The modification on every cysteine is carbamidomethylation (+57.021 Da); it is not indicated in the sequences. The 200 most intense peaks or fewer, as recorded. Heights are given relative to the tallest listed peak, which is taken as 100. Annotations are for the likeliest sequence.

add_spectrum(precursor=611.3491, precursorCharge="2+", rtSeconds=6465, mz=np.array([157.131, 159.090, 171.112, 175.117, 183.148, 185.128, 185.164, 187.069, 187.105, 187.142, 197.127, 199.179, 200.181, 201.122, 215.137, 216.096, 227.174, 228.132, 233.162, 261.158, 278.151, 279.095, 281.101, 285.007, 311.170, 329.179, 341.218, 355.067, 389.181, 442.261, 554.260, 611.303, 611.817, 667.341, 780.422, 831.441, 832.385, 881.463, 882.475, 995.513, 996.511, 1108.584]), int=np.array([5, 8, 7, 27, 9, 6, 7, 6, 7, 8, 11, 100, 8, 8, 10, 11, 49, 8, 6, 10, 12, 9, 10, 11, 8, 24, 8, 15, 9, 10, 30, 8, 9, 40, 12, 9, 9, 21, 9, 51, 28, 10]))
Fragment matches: y2+ = 278.151 | y4+ = 554.260 | y5+ = 667.341 | y6+ = 780.422 | y7+ = 881.463 | y8+ = 995.513 | y9+ = 1108.584 | b2+ = 227.174 | b3+ = 341.218 | b4+ = 442.261 | y3-H2O+ = 389.181 | a2+ = 199.179 | internal TL-CO = 187.142 | internal TL-H2O = 197.127 | internal TL = 215.137 | internal NT = 216.096 | internal LN = 228.132 | internal LF-CO = 233.162 | internal LF = 261.158 | internal LNT-H2O = 311.170 | internal LNT = 329.179 | a2+ M+1 = 200.181 | y8+ M+1 = 996.511
Candidates:
* ILNTLLFEMK (very high)
PTMs: none
Molecular formula: C57H96N12O15S
Error: -0.2 ppm
Neutral mass: 1220.684 Da
Order taken from the database: F7-E8, M9-K10

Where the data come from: Protein digestion was performed with trypsin. Instrument: Q Exactive.